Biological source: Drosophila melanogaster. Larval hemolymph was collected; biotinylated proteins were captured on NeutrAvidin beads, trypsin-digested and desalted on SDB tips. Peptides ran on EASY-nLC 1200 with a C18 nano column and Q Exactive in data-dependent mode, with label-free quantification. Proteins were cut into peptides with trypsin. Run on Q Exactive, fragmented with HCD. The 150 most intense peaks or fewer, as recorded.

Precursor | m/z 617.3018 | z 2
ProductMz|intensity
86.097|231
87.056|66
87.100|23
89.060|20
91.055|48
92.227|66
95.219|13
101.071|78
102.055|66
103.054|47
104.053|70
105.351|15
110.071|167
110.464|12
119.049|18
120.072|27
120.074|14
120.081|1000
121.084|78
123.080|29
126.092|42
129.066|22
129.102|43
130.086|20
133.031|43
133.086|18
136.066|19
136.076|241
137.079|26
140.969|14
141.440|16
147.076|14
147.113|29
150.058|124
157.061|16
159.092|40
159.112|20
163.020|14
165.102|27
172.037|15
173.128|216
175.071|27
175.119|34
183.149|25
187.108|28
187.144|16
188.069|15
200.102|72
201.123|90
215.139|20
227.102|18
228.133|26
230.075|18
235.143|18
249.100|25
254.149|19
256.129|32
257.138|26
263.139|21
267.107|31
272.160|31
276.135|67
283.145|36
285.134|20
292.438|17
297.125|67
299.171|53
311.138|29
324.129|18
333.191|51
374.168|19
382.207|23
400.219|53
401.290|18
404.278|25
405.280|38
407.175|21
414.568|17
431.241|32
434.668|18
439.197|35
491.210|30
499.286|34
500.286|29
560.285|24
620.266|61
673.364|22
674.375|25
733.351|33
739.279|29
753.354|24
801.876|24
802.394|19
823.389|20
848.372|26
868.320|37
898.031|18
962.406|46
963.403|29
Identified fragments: y1+ +M = 150.058 | y2+ +F = 297.125 | b2+ +SI = 201.123 | b3+ +A = 272.160 | b4+ +Q = 400.219 | b5+ +V = 499.286 | y3-H2O+ = 407.175 | b3-H2O+ = 254.149 | b4-H2O+ = 382.207 | a2+ = 173.128 | int(AQ) = 200.102 | int(QV) = 228.133 | int(VY-CO) = 235.143 | int(VY) = 263.139 | int(FQ) = 276.135 | int(YF-CO) = 283.145 | int(AQV) = 299.171 | int(YF) = 311.138 | int(YFQ) = 439.197 | immonium L/I = 86.097 | immonium Q = 101.071 | immonium M = 104.053 | immonium F = 120.081 | immonium Y = 136.076 | immonium L/I iso1 = 87.100 | immonium F iso1 = 121.084 | immonium Y iso1 = 137.079
Match: SIAQVYFQFM - 75%
Measured neutral mass: 1232.589 Da